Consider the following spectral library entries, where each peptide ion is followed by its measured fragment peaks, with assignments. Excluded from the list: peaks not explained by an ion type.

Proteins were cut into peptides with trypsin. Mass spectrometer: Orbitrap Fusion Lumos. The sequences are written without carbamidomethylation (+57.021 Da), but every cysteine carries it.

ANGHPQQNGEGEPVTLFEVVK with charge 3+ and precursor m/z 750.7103
102.055 14 = E immonium;
110.071 5 = H immonium;
129.102 4 = y1-H2O;
147.112 8 = y1;
169.133 36 = int PV-CO;
187.071 20 = int GE;
197.128 15 = int PV;
226.118 6 = int PQ;
244.092 6 = int GEG;
246.181 7 = y2;
277.118 8 = int FE;
280.165 8 = int PVT-H2O;
298.176 14 = int PVT;
345.249 8 = y3;
352.172 10 = a4;
354.177 6 = int PQQ;
376.185 7 = int FEV;
380.167 21 = b4;
390.200 6 = int LFE;
411.259 8 = int PVTL;
468.222 5 = int PQQN;
474.294 10 = y4;
491.251 11 = int TLFE;
525.241 4 = int PQQNG;
558.329 7 = int PVTLF;
605.276 12 = b6;
621.360 16 = y5;
654.278 6 = int PQQNGE;
687.372 25 = int PVTLFE;
716.310 4 = b7-NH3;
733.333 15 = b7;
830.354 5 = b8-NH3;
835.491 77 = y7;
847.375 17 = b8;
887.370 9 = b9-NH3;
904.400 16 = b9;
934.558 22 = y8;
1013.602 10 = y9-H2O;
1016.414 12 = b10-NH3;
1031.611 100 = y9;
1073.437 16 = b11-NH3;
1090.464 20 = b11;
1191.516 6 = a12;
1201.493 4 = b12-H2O;
1202.485 8 = b12-NH3;
1217.675 10 = y11;
1219.501 34 = b12
Estimated confidence: 99%

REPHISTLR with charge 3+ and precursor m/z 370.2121
110.071 63 = H immonium;
112.087 11 = R-NH3 immonium;
157.108 8 = y1-H2O;
158.092 13 = y1-NH3;
161.092 7 = int ST-CO;
175.119 44 = y1;
189.086 5 = int ST;
227.101 6 = int EP;
235.119 10 = int PH;
258.155 10 = a2;
271.176 14 = y2-NH3;
286.150 39 = b2;
366.175 3 = b3-NH3;
383.202 25 = b3;
389.250 12 = y3;
458.271 5 = y4-H2O;
459.257 7 = y4-NH3;
476.282 100 = y4;
492.268 39 = a4;
520.261 97 = b4;
589.365 54 = y5;
726.424 14 = y6
Estimated confidence: 99%

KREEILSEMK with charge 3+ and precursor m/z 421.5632
102.055 13 = E immonium;
104.053 22 = M immonium;
129.102 44 = y1-H2O;
130.086 30 = y1-NH3;
147.113 43 = y1;
173.129 3 = int LS-CO;
183.112 5 = int LS-H2O;
189.086 8 = int SE-CO;
201.124 6 = int LS;
217.082 22 = int SE;
260.142 9 = y2-H2O;
268.176 8 = b2-NH3;
272.145 5 = b4++;
278.153 69 = y2;
312.155 12 = int LSE-H2O;
328.690 7 = b5++;
330.166 10 = int LSE;
389.186 12 = y3-H2O;
397.221 5 = b3-NH3;
407.197 6 = y3;
415.194 4 = int REE;
494.227 72 = y4;
515.294 16 = a4;
525.275 3 = b4-H2O;
526.260 100 = b4-NH3;
543.288 51 = b4;
567.794 4 = y9++;
607.311 41 = y5;
628.377 88 = a5;
639.346 36 = b5-NH3;
656.372 37 = b5;
838.478 5 = b7-H2O;
839.460 4 = b7-NH3
Estimated confidence: 99%

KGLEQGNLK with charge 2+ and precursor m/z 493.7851
101.070 2 = Q immonium;
101.107 2 = a1;
129.102 39 = y1-H2O;
130.086 25 = y1-NH3;
147.113 41 = y1;
169.096 2 = b2-NH3;
186.087 4 = int QG;
186.123 2 = b2;
242.185 3 = y2-H2O;
260.196 21 = y2;
428.251 2 = b4;
431.261 3 = y4;
542.291 3 = y5-NH3;
559.320 4 = y5;
613.326 2 = b6;
699.380 25 = a7;
710.347 4 = b7-NH3;
727.372 100 = b7;
801.454 5 = y7;
812.462 40 = a8;
840.454 39 = b8;
858.468 29 = y8
Estimated confidence: 99%